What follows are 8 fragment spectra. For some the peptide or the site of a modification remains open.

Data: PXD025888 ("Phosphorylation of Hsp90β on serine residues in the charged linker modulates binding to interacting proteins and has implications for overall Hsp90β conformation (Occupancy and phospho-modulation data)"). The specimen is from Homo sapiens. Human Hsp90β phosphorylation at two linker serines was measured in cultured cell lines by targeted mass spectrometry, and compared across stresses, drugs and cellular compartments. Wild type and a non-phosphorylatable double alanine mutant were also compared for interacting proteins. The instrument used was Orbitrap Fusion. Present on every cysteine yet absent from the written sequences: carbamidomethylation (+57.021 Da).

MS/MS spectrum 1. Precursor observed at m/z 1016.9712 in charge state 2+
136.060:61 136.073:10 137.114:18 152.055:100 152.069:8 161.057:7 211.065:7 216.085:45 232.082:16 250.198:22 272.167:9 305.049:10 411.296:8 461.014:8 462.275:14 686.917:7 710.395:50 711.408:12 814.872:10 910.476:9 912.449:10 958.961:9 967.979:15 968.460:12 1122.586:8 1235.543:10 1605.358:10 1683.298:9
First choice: none found

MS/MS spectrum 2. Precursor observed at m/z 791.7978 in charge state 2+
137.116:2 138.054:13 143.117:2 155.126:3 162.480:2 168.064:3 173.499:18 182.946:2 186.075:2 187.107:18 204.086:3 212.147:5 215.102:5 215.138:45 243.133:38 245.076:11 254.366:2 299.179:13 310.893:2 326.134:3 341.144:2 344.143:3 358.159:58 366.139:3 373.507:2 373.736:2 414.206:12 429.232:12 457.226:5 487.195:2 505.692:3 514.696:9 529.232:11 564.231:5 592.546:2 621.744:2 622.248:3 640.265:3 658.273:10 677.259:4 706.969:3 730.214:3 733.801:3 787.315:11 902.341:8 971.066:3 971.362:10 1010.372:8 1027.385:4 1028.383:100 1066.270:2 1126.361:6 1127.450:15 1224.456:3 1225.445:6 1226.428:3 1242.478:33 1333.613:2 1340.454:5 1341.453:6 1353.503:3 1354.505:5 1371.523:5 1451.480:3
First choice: IEDVGS(ph)DEEDDSGK(+8)
How sure: high
Assigned peaks:
y10-H3PO4	1028.383
b3	358.159
a2	215.138
b2	243.133
y12-H3PO4	1242.478
internal-DV-CO	187.107
y11-H3PO4	1127.450
y3	299.179
y4	414.206
a4	429.232
internal-ED	245.076
y7	787.315
y5	529.232
y6	658.273
y9-H3PO4	971.362
y10-H3PO4++	514.696
y8	902.341
y12 isotope	1341.453
y10	1126.361
internal-DV	215.102
y13-H3PO4	1371.523
y2	212.147
y11-H3PO4++	564.231
b4	457.226
y12	1340.454
y13-H2O	1451.480
y12-H3PO4++ isotope	622.248
internal-EDV	344.143
y6-H2O	640.265
internal-EDV-H2O	326.134
y1	155.126
y1-H2O	137.116
y12-H3PO4++	621.744

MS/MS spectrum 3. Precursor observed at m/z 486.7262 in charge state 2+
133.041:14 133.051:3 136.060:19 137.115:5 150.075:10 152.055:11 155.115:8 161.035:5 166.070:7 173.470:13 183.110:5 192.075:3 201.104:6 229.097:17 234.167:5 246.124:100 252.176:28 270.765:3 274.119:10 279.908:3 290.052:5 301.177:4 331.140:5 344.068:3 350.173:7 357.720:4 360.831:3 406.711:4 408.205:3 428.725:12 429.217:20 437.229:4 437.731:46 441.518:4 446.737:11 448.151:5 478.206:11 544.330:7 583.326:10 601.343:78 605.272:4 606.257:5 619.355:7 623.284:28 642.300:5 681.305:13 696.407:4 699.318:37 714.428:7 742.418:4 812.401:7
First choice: CLGGR(+10)S(ph)PK(+8)
How sure: high
Assigned peaks:
a2	246.124
y6-H3PO4	601.343
parent-H3PO4++	437.731
y6	699.318
b6-H3PO4	623.284
y2	252.176
a1	133.041
y6-H2O	681.305
parent-NH3++	478.206
b2	274.119
y7-H3PO4	714.428
y7	812.401
y5-H3PO4	544.330
b3	331.140
y2-H2O	234.167
y1-H2O	137.115
internal-GGR(+10)S(ph)	448.151
y5	642.300
y6-H3PO4++	301.177
y7++	406.711
y7-H3PO4++	357.720

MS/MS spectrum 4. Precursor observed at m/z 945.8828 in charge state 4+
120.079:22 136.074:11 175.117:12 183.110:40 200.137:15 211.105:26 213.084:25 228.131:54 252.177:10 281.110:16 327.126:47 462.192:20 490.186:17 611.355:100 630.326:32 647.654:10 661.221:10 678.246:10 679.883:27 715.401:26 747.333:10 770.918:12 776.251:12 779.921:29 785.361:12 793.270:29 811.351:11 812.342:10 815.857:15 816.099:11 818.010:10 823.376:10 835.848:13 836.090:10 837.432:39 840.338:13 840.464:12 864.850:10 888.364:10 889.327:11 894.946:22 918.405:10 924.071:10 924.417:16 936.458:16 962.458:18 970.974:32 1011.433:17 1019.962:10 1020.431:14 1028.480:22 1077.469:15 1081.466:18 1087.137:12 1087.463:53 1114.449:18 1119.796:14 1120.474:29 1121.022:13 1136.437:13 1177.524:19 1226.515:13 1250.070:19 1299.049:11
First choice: unidentified

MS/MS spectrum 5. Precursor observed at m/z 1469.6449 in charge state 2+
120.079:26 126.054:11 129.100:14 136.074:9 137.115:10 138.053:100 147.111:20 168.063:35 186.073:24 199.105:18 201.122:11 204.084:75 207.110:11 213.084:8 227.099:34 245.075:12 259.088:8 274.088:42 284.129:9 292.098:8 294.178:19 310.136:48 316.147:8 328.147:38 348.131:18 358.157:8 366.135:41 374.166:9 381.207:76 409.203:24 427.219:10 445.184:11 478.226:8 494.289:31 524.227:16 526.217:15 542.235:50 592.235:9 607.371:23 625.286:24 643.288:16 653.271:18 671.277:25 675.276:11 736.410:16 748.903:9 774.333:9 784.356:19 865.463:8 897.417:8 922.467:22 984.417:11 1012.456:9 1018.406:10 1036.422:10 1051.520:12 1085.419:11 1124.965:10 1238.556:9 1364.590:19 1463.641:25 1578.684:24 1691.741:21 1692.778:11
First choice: MSFPETVDEILDVS(ph)EDEGEELISFK
How sure: high
Assigned peaks:
y3	381.207
internal-PETVD	542.235
internal-PET-H2O	310.136
b3	366.135
internal-PET	328.147
y4	494.289
imm. F	120.079
internal-PETVDE	671.277
y13-H3PO4	1463.641
y14-H3PO4	1578.684
y5	607.371
y8	922.467
y15-H3PO4	1691.741
y1	147.111
y12-H3PO4	1364.590
y2	294.178
b3-H2O	348.131
y6	736.410
y1-H2O	129.100
y9	1051.520
b4-H2O	445.184
b6-H2O	675.276
b9-H2O	1018.406
internal-PETV	427.219
b9	1036.422
b5	592.235
b7-H2O	774.333
y21++	1238.556
internal-FPE	374.166
y7	865.463
internal-TVD	316.147
internal-DEI	358.157

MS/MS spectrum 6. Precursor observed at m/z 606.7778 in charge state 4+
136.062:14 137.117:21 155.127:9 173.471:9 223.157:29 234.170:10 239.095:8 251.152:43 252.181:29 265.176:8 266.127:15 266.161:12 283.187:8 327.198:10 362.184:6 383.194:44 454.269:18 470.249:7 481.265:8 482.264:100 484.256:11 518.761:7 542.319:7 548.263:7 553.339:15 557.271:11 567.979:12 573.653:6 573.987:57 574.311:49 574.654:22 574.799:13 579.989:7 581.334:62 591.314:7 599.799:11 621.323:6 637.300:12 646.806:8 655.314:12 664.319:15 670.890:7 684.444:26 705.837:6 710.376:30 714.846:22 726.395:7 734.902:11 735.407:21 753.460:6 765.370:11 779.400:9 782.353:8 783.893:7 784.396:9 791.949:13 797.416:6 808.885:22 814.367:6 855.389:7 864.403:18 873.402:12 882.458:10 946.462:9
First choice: R(+10)SEVVESTTES(ph)QDK(+8)ENSHQK(+8)
How sure: medium
Also possible: R(+10)SEVVESTTESQDK(+8)ENS(ph)HQK(+8), very low
Too few site-determining ions to place the modification firmly.
Assigned peaks for the leading candidate:
b4	482.264
b5	581.334
b3	383.194
b6	710.376
y14-H3PO4++	808.885
y12-H3PO4++	714.846
y1-H2O	137.117
a4	454.269
a5	553.339
y11-H3PO4++	664.319
y15-H3PO4++	873.402
y2-NH3	266.161
y13-H3PO4++	765.370
y10-H3PO4++	599.799
b7-H2O	779.400
y1	155.127
y2	283.187
y2-H2O	265.176
y5	621.323
b7	797.416
y13++	814.367

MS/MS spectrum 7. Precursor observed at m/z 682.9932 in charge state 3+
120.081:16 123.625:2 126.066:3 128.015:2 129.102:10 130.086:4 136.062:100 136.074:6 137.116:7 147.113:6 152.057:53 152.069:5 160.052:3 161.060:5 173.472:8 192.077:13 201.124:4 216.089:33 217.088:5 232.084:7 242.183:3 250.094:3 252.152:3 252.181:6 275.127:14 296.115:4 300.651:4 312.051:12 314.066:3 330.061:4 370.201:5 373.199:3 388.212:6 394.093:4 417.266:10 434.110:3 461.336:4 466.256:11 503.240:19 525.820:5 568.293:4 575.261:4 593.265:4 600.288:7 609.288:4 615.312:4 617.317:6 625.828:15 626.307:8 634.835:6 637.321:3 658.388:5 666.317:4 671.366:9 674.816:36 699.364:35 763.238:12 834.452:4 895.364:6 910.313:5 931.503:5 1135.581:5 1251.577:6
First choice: HHLDPVPPAGNSS(ph)PTEALK
How sure: medium
Also possible: HHLDPVPPAGNS(ph)SPTEALK, very low
Too few site-determining ions to place the modification firmly.
Assigned peaks for the leading candidate:
y13++	674.816
b6	699.364
b4	503.240
y13-H3PO4++	625.828
b2	275.127
y1-H2O	129.102
a6	671.366
b5	600.288
b3	388.212
y12	1251.577
y1	147.113
b3-H2O	370.201
y6	658.388
b11	1135.581
b11++	568.293
y1-NH3	130.086
y13-NH3++	666.317
b5++	300.651
y18+++	637.321

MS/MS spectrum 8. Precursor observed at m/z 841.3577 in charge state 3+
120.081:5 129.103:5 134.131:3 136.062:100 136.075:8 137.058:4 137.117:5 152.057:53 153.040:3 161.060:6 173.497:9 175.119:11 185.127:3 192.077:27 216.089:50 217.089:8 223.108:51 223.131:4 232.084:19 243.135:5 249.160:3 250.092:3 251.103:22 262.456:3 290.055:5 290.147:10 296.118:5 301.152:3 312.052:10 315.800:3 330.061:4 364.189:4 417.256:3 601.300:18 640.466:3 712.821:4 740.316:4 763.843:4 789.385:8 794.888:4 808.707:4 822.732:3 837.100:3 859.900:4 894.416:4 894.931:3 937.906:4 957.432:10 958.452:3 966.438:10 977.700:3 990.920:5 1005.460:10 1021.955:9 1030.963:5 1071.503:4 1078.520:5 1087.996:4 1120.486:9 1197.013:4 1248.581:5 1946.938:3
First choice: SYLEGSS(ph)DNQLKDSESTPVDDR
How sure: fairly high
Also possible: SYLEGS(ph)SDNQLKDSESTPVDDR, very low
Too few site-determining ions to place the modification firmly.
Assigned peaks for the leading candidate:
a2	223.108
b2	251.103
y5	601.300
y1	175.119
y18-H3PO4++	966.438
y2	290.147
y9	1005.460
y10	1120.486
imm. Y	136.075
y7	789.385
y19-H3PO4++	1030.963
y11	1248.581
b3	364.189
parent-H3PO4+++	808.707
y15++	859.900
y16-H3PO4++	894.416
y5++	301.152
y16-H3PO4++ isotope	894.931